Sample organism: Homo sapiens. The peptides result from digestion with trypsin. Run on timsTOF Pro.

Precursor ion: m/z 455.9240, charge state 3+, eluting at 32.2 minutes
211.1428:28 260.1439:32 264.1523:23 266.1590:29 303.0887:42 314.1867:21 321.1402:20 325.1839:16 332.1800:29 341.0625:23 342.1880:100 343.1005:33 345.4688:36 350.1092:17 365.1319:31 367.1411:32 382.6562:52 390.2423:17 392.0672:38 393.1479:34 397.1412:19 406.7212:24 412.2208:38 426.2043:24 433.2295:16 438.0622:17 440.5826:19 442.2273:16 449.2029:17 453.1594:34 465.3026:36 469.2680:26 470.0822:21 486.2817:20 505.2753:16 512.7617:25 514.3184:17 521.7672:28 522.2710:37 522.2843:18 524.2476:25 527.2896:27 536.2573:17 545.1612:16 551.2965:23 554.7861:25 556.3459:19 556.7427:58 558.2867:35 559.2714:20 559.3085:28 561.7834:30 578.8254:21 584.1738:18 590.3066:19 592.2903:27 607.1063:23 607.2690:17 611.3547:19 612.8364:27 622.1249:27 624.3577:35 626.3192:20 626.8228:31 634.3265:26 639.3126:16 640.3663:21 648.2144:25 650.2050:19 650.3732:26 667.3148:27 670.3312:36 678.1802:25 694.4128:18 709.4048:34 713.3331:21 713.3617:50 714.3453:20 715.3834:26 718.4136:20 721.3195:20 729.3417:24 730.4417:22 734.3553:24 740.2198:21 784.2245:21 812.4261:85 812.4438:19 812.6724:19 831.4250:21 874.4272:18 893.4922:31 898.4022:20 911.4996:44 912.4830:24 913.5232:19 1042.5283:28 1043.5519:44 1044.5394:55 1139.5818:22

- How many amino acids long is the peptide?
  Number of residues: 12.

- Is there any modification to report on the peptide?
  The answer is no.

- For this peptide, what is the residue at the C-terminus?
  Lysine, symbol K.

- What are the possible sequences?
  LPIMVVGEHKDK (0.99)

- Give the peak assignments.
  211.1428 → b2
264.1523 → y4^2+
390.2423 → y3
406.7212 → y7^2+
512.7617 → y9-18^2+
521.7672 → y9^2+
527.2896 → y4
639.3126 → y5-17
713.3617 → y6
812.4261 → y7
893.4922 → y8-18
911.4996 → y8
1042.5283 → y9

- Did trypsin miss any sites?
  1 (after K10).

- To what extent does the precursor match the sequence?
  The m/z calculates to 455.9235, so the error is +1.1 ppm.